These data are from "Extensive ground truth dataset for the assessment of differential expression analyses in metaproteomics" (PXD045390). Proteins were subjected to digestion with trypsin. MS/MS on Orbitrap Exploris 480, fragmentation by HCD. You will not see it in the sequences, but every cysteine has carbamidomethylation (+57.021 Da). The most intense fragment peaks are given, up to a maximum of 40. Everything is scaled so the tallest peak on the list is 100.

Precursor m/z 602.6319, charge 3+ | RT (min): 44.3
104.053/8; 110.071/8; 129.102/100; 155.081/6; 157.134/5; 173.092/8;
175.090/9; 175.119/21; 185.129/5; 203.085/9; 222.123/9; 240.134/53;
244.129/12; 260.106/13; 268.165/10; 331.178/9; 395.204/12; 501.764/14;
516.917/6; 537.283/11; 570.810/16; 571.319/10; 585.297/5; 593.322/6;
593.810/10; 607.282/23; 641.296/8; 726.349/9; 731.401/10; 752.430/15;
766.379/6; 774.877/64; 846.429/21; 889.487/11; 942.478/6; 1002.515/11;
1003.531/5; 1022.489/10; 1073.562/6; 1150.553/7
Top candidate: EKPGIMQGTEKPDYGR 99%
Mods: none; Monoisotopic mass: 1804.8778 Da; Mass error: -2.2 ppm; Intensity explained: 40%; Precursor neutral mass: 1804.874 Da; Order not fixed by the main ion series: E1-K2, G4-I5, G8-T9, E10-K11, P12-D13, Y14-G15
Marked peaks: imm. M 104.053, y1 175.119, b2-18 240.134, internal-PGI 268.165, y3 395.204, y14^3 516.917, y5 607.282, y11^2 641.296, y13^2 726.349, y14^2 774.877, b9 942.478, y9 1022.489, y10 1150.553